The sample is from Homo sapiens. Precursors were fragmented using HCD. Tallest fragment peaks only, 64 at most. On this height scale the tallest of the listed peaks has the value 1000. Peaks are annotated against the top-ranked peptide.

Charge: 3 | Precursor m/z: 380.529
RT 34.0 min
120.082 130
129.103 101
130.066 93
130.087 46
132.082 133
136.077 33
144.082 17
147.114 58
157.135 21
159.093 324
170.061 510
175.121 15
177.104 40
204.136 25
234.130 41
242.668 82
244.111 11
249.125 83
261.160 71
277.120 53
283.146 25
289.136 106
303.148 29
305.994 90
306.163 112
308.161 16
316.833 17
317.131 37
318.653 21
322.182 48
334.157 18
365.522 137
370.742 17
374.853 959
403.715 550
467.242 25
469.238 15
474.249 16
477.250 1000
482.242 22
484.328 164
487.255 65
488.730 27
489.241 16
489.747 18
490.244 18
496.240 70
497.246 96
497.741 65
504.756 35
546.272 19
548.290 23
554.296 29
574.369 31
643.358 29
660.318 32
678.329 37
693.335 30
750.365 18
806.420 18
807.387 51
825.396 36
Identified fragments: 147.114: y1 +K | 204.136: y2 +G | 261.160: y3 +G | 487.255: y5 +PE | 643.358: y6 +R | 322.182: y6++ | 806.420: y7 +Y | 403.715: y7++ | 477.250: y8++ +F | 334.157: b2 +WF | 129.103: y1-H2O | 130.087: y1-NH3 | 318.653: b4-NH3++ | 306.163: a2 | 374.853: precursor-NH3+++ | 467.242: int. FYR | 546.272: int. YRPE | 120.082: imm F | 136.077: imm Y | 159.093: imm W
Best candidate: WFYRPEGGK
Probability: 0.99
Modified residues: none
Chemical formula: C55H74N14O13
Share of listed intensity explained: 60%
From protein: Sodium channel regulatory subunit beta-3 (SCN3B, Q9NY72)
Taxon: Homo sapiens
Stretches of unproven order: P5-E6